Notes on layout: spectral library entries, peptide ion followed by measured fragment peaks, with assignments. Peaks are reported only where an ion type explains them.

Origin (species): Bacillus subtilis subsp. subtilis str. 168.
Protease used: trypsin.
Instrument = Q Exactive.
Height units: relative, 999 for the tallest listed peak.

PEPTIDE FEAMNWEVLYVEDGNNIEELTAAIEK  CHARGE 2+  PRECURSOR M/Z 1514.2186
147.113 258 y1
246.090 147 MN internal
258.146 239 y2-H2O
276.156 340 y2
277.119 375 b2
301.130 334 NW internal
316.128 382 WE internal
348.156 718 b3
389.241 380 y3
415.200 160 WEV internal
430.172 347 NWE internal
460.278 595 y4
529.240 238 NWEV internal
531.316 414 y5
576.213 296 b5-NH3
593.237 145 b5
632.363 711 y6
745.448 293 y7
762.291 332 b6-NH3
779.318 196 b6
874.494 243 y8
891.335 333 b7-NH3
908.364 162 b7
990.410 497 b8-NH3
1003.539 242 y9
1007.435 317 b8
1103.490 299 b9-NH3
1401.725 393 y13
1516.755 429 y14
1627.771 159 y15-H2O
1645.798 999 y15
1744.865 781 y16
1907.934 389 y17
2021.021 166 y18
Estimated confidence: 0.99

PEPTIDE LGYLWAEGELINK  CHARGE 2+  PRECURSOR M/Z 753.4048
102.056 34 imm(E)
129.103 130 y1-H2O
130.087 38 y1-NH3
136.076 999 imm(Y)
143.118 53 a2
147.113 79 y1
159.092 107 imm(W)
171.113 80 b2
215.139 72 EL-CO internal
243.133 45 EL internal
244.130 42 y2-NH3
261.156 207 y2
334.177 510 b3
374.241 88 y3
487.325 57 y4
659.349 95 y11-H2O 2+
673.392 95 y6
802.432 126 y7
873.470 276 y8
1059.548 300 y9
1172.632 85 y10
Estimated confidence: 0.99